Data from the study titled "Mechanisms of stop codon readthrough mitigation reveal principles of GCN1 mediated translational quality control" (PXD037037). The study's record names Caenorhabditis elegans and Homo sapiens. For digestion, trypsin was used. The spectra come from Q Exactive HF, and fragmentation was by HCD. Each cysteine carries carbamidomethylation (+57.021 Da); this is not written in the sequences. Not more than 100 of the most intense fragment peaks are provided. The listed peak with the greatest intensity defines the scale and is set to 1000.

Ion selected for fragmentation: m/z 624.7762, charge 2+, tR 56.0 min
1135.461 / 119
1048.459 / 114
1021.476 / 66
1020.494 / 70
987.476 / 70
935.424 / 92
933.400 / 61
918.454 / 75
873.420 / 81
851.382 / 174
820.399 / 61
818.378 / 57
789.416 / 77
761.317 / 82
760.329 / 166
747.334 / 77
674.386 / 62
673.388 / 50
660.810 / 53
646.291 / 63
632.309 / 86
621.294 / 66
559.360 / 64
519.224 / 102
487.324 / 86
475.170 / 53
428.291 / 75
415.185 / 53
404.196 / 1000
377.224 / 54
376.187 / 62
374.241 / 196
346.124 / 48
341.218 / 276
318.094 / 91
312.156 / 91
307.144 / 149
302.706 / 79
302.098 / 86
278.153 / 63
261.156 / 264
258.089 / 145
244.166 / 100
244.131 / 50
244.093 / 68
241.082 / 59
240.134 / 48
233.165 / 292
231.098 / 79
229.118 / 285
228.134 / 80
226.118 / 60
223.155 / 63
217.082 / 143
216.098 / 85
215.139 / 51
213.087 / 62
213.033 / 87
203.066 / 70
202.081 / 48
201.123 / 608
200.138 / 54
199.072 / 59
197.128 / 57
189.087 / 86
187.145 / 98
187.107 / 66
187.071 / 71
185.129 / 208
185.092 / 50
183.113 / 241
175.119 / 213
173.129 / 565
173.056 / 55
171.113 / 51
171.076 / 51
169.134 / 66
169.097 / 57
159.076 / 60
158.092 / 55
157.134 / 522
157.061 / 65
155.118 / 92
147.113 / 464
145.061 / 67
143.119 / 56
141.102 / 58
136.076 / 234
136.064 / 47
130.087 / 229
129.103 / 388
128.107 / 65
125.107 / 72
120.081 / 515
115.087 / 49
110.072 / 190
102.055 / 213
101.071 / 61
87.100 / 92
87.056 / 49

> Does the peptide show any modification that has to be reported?
None.

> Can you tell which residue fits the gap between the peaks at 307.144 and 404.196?
Gap of 97.052 observed, consistent with residue mass 97.053 for proline (P).

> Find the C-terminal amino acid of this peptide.
Lysine, i.e. K.

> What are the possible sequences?
LSDDADLDPCK, very strong

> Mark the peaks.
y3 (404.196) | b2 (201.123) | a2 (173.129) | y1 (147.113) | y1-18 (129.103) | b2-18 (183.113) | y1-17 (130.087) | y2 (307.144) | y10 (1135.461) | y4 (519.224) | internal-SDD (318.094) | internal-DDA (302.098) | y5 (632.309) | y6 (747.334) | y8 (933.400) | y7 (818.378) | internal-DADL (415.185)

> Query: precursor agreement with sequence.
Calculation gives m/z 624.7743, hence an error of +3.1 ppm.

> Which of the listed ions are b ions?
b2.